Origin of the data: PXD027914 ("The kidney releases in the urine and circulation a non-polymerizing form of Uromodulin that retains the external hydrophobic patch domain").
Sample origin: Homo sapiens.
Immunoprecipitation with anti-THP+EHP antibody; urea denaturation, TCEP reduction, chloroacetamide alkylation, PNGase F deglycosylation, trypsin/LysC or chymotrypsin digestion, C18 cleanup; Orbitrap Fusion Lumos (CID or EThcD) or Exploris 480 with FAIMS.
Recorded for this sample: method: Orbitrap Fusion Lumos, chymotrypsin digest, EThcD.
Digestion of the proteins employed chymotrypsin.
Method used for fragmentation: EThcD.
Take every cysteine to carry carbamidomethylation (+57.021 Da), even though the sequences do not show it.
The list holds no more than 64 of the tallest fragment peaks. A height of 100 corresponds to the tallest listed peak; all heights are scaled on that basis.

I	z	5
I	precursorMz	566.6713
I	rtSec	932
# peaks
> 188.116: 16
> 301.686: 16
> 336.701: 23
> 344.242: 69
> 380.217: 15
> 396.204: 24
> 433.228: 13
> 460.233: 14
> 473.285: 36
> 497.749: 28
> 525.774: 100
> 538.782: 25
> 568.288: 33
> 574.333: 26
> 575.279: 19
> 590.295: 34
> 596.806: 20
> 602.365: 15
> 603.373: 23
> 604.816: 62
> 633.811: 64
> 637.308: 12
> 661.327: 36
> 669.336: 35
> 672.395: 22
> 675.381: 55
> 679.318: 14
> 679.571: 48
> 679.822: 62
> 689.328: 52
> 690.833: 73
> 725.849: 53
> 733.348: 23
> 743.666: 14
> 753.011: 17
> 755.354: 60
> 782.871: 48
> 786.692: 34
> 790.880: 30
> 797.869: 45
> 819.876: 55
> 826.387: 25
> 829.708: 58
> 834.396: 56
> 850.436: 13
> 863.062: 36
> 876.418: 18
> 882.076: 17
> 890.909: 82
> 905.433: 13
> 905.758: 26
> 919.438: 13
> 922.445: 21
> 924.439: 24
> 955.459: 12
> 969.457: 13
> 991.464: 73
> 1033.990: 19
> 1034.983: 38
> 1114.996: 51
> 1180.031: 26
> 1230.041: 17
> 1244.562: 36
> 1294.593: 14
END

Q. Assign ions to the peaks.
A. 433.228 (y7++); 497.749 (y8++); 604.816 (y10++); 669.336 (y11++); 790.880 (y13++); 834.396 (y14++); 602.365 (z5+); 301.686 (z5++); 596.806 (z10++); 661.327 (z11++); 725.849 (z12++); 782.871 (z13++); 826.387 (z14++); 890.909 (z15++); 753.011 (z19+++); 829.708 (z21+++); 344.242 (c3+); 473.285 (c4+); 574.333 (c5+); 675.381 (c6+); 922.445 (c8+); 525.774 (c9++); 590.295 (c10++); 633.811 (c11++); 690.833 (c12++); 755.354 (c13++); 819.876 (c14++); 876.418 (c15++); 991.464 (c17++); 1034.983 (c18++); 1114.996 (c19++); 743.666 (c19+++); 1230.041 (c21++); 863.062 (c22+++); 905.758 (c23+++); 603.373 (z5+H+); 850.436 (z7+H+)

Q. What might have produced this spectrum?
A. VARETTCSKESNEELTESCETKKL
Chance of being right: 0.99

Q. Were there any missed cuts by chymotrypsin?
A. 1, after L15.